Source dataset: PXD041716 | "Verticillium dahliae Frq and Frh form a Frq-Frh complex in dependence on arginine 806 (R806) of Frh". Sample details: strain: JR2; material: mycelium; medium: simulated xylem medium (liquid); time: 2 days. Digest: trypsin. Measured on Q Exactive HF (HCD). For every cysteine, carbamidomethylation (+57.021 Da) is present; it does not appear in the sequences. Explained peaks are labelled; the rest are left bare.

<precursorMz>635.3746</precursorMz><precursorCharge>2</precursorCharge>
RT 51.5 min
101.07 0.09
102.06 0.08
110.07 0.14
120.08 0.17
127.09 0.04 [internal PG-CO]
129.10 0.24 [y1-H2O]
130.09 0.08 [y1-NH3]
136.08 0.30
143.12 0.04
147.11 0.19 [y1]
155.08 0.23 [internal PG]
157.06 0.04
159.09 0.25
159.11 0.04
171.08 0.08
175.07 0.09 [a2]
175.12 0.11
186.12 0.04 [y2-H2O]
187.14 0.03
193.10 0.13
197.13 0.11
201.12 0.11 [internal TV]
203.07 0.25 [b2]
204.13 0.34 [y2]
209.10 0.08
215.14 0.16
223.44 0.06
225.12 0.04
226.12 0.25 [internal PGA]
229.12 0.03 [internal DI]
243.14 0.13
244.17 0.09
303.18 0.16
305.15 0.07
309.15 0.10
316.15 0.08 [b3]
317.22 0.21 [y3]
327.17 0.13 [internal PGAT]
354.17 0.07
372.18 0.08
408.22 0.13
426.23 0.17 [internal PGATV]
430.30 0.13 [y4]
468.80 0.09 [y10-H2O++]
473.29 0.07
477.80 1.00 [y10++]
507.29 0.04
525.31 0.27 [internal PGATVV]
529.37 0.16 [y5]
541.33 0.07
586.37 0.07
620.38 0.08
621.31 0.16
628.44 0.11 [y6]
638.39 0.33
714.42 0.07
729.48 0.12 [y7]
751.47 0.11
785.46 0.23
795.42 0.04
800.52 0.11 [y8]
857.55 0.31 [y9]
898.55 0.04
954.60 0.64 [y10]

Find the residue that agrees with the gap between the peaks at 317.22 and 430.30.
Taking the difference yields 113.08, in agreement with leucine or isoleucine (L/I), residue mass 113.08.

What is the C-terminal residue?
Lysine [K].

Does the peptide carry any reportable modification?
Negative.

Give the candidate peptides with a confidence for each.
SDIPGATVVIIGK, high, 99%

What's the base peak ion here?
Ion y10++ is the peak at m/z 477.80: the last 10 residues (PGATVVIIGK), charge 2+.

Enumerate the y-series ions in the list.
y1, y2, y3, y4, y5, y6, y7, y8, y9 and y10.